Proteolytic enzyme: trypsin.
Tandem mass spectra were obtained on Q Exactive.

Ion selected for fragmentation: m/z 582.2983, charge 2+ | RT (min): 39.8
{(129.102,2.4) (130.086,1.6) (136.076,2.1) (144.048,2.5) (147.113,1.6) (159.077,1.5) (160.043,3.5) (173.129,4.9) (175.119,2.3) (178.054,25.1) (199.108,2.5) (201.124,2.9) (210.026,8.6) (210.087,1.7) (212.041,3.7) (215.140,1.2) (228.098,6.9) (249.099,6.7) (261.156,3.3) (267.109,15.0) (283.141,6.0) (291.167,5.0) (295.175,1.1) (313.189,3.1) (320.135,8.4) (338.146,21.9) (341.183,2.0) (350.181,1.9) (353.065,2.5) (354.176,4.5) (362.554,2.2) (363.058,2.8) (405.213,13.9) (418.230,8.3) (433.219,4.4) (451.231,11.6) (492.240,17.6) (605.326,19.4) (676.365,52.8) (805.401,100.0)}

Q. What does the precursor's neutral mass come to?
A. 1162.582 Da [(m/z − 1.00728) × 2].

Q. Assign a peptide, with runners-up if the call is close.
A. ASSIEALSSGNK - confident, 99%

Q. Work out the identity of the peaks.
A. 129.10 = y1-H2O; 130.09 = y1-NH3; 147.11 = y1; 159.08 = b2; 173.13 = internal-SI-CO; 201.12 = internal-SI; 228.10 = b3-H2O; 261.16 = y2; 341.18 = b4-H2O; 405.21 = y4; 451.23 = y9-NH3++; 492.24 = y5; 605.33 = y6; 676.37 = y7; 805.40 = y8

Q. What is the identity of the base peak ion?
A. The ion y8 gives the peak at m/z 805.401; it corresponds to the last 8 residues (EALSSGNK), charge 1+.

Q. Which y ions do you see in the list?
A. y1, y2, y4, y5, y6, y7 and y8.

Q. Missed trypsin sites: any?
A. Zero missed sites.